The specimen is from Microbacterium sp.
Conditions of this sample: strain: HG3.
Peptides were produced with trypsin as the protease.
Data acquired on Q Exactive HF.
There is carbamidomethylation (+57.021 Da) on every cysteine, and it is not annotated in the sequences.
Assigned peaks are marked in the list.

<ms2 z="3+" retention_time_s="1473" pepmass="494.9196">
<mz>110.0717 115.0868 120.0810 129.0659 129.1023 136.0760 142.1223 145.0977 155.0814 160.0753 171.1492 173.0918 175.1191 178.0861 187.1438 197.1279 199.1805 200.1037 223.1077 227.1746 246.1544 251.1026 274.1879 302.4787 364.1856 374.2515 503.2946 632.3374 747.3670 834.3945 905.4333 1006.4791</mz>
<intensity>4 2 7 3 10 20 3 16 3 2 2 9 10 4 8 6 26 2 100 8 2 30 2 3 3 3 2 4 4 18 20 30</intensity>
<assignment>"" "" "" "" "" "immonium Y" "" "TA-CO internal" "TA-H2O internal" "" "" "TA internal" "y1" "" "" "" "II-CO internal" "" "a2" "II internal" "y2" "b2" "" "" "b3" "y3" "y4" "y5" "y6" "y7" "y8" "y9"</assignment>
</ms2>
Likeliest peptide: SYIITASDEEKAR
Confidence: near certain
Share of listed intensity explained: 85% | Bond coverage: 11 of 12 | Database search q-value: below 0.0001